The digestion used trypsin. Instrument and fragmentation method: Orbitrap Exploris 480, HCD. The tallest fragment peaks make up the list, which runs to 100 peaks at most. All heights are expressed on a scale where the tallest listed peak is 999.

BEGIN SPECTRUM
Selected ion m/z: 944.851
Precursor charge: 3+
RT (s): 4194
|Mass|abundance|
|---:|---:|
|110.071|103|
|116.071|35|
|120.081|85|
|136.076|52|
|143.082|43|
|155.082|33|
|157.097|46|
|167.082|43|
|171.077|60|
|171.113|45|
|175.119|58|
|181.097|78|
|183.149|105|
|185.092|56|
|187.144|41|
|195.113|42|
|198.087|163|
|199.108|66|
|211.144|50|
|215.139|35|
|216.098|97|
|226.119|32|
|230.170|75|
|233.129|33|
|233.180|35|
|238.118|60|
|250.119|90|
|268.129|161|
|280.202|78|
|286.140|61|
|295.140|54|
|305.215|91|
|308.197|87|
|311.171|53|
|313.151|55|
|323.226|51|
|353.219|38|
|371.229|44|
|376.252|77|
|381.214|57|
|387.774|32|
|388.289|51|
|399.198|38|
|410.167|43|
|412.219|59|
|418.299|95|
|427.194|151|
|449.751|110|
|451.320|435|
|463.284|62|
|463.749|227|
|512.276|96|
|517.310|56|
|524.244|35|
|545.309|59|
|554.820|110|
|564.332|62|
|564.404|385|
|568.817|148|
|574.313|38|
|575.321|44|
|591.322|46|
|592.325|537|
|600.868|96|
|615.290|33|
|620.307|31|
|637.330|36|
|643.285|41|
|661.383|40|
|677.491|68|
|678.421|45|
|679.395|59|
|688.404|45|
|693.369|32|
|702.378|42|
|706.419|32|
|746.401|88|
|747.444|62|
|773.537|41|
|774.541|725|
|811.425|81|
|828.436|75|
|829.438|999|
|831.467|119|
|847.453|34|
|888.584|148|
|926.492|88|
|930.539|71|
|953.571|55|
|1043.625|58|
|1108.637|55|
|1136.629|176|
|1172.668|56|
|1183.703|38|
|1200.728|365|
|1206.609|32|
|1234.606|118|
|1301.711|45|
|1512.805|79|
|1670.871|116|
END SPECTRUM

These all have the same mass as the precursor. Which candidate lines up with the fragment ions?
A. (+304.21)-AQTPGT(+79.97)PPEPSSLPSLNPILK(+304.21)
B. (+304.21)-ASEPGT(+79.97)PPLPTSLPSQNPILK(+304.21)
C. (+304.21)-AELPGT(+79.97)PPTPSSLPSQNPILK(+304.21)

Candidate B.

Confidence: 99%
Explained peaks:
  155.082 internal-PG
  157.097 internal-PS-CO
  167.082 internal-PS-H2O
  171.113 internal-PT-CO
  181.097 internal-PT-H2O
  183.149 internal-PL-CO
  185.092 internal-PS
  195.113 internal-PP
  198.087 internal-SQ-H2O
  199.108 internal-PT
  211.144 internal-PL
  216.098 internal-SQ
  268.129 internal-PTS-H2O
  286.140 internal-PTS
  295.140 internal-PSQ-H2O
  305.215 tag ion
  308.197 internal-PPL
  313.151 internal-PSQ
  376.252 b1
  387.774 y4^2
  427.194 internal-PSQN
  451.320 y1
  463.284 b2
  524.244 internal-PSQNP
  564.332 a3
  564.404 y2
  574.313 b3-H2O
  592.325 b3
  600.868 y8^2
  637.330 internal-PSQNPI
  643.285 internal-PGT(+79.97)PPL
  677.491 y3
  746.401 b5
  774.541 y4
  829.438 b6-H3PO4
  888.584 y5
  926.492 b7-H3PO4
  953.571 y15^2
  1136.629 b9-H3PO4
  1183.703 y8-NH3
  1200.728 y8
  1206.609 a9
  1234.606 b9